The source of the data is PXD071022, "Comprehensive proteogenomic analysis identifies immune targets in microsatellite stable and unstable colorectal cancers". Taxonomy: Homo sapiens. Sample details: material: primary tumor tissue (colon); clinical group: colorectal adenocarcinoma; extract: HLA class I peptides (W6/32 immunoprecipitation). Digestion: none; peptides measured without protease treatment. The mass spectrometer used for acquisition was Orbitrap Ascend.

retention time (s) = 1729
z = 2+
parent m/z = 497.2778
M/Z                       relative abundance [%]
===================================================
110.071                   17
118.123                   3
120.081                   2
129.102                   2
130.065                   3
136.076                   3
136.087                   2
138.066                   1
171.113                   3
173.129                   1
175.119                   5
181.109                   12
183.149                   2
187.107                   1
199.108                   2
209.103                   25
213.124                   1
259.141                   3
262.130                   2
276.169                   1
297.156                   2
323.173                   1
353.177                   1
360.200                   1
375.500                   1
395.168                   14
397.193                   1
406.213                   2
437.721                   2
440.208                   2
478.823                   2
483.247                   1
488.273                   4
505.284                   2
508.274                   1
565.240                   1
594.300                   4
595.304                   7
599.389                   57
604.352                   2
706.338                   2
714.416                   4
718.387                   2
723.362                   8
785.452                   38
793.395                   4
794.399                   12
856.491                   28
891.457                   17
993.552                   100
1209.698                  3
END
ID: HAADPIITR [very high, 99%]
Modified residues: none | Formula: C43H72N14O13 | Monoisotopic mass: 992.5403 Da | Error: +0.7 ppm | Bond coverage: 6 of 8 | Source protein: ADP-ribose pyrophosphatase, mitochondrial (NUDT9, Q9BW91) | Location: 169-177 | Protein's organism: Homo sapiens | Residues the ladder does not order: P5-I7
Interpreted peaks:
imm(H): 110.071
y1+: 175.119
a2+: 181.109
b2+: 209.103
y2-NH3+: 259.141
b3-H2O+: 262.130
y2+: 276.169
b4+: 395.168
precursor-H2O++: 488.273
y5+: 599.389
y6+: 714.416
b7+: 718.387
y7+: 785.452
y8+: 856.491
precursor+: 993.552